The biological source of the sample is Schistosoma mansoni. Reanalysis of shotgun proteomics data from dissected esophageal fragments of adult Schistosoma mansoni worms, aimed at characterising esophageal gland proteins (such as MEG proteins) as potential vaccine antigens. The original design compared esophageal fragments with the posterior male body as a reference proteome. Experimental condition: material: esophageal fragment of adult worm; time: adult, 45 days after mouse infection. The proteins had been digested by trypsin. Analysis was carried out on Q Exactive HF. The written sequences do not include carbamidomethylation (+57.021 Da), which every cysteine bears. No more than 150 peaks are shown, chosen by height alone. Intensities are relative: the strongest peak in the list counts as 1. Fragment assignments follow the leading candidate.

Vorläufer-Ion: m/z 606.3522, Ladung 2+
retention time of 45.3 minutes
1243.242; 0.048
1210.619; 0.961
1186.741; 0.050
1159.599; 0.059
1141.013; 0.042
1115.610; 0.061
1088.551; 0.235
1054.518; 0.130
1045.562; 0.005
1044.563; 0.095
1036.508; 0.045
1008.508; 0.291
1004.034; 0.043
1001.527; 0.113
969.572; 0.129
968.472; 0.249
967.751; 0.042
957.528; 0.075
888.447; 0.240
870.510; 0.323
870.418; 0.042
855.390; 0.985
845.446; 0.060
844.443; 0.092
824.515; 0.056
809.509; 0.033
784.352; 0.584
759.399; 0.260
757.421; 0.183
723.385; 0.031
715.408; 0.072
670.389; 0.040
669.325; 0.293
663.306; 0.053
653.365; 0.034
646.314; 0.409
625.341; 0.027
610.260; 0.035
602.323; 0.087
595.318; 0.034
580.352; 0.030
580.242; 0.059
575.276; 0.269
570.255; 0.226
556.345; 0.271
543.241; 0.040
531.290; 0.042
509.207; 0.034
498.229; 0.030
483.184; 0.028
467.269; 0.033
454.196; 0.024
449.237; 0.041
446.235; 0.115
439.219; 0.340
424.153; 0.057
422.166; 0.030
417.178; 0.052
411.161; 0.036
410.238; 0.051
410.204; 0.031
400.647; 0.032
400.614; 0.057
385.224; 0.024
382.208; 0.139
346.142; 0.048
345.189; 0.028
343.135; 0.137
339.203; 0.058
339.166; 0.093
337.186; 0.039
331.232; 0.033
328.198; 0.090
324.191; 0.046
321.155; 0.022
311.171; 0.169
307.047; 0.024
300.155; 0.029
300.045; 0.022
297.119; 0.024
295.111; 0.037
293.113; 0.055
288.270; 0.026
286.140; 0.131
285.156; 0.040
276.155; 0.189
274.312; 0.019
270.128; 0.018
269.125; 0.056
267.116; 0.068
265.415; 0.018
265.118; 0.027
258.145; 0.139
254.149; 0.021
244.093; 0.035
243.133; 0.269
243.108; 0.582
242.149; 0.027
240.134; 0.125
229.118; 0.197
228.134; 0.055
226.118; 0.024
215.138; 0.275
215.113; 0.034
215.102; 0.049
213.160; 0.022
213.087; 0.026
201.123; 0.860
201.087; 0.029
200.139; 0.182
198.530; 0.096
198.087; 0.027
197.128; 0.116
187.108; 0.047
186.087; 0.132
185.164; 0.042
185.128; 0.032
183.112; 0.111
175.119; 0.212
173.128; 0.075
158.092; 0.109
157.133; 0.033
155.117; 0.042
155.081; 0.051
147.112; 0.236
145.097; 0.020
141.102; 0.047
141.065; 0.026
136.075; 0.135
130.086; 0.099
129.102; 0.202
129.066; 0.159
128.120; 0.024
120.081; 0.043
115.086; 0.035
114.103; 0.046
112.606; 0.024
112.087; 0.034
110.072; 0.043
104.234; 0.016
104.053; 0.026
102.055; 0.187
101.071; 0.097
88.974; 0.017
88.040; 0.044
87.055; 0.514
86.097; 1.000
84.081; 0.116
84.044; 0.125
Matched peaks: {"147.11": "y1", "331.23": "y3", "556.35": "y5", "670.39": "y6", "757.42": "y7", "870.51": "y8", "969.57": "y9", "243.13": "b2", "129.10": "y1-H2O", "130.09": "y1-NH3", "200.14": "y2-H2O", "201.12": "y2-NH3", "653.37": "y6-NH3", "324.19": "b3-H2O", "102.06": "a1", "215.14": "a2", "339.20": "internal PQL", "410.24": "internal PQLA", "84.04": "E-H2O immonium", "84.08": "K-NH3 immonium", "86.10": "L/I immonium", "87.06": "N immonium", "101.07": "Q immonium"}
Leading candidate: ELVLSNPQLAK (prob. 0.99)
Theoretical neutral mass: 1210.6921 Da; Precursor mass error: -1.9 ppm; Matched intensity: 30%; Cleavages seen: 7 of 10; From protein: Choline O-acetyltransferase (A0A3Q0KP43); Position in protein: 648-658; Organism: Schistosoma mansoni; Neutral mass: 1210.690 Da
Apparently also in the isolation window: AGNLADVMYEK, 2+, precursor 605.79. Ions: b2 129.07, b3 243.11, y2 276.16, y3 439.22, y4 570.26, y5 669.33, y6 784.35, y7 855.39, y8 968.47